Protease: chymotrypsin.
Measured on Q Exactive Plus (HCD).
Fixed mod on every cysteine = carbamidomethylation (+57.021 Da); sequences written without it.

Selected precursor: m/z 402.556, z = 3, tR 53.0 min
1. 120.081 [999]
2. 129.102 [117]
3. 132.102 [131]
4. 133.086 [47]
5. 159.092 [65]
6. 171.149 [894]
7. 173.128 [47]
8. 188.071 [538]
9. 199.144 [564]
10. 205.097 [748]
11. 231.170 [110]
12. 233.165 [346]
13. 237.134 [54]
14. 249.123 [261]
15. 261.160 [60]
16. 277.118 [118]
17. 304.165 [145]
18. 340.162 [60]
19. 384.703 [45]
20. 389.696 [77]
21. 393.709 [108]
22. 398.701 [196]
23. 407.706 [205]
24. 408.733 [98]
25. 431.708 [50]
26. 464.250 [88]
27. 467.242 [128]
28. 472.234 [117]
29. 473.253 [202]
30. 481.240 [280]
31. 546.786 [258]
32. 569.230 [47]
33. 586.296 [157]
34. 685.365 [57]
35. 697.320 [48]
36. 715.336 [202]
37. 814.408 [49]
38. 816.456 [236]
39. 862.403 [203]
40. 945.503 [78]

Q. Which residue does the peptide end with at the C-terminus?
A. L/I, leucine or isoleucine.

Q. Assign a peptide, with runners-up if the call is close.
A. LFEGDREKVL
Match probability: 99%
Not ruled out: none close

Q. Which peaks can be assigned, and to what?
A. 120.081 is immonium F, 132.102 is y(1), 231.170 is y(2), 233.165 is a(2), 261.160 is b(2), 408.733 is y(7)^2, 464.250 is y(8)-H2O^2, 473.253 is y(8)^2, 546.786 is y(9)^2, 816.456 is y(7), 945.503 is y(8)

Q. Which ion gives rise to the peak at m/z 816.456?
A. The ion y(7) gives the peak at m/z 816.456; it corresponds to the last 7 residues (GDREKVL), charge 1+.

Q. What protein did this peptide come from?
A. Alkyldihydroxyacetonephosphate synthase, peroxisomal (AGPS, O00116), residues 469 to 478.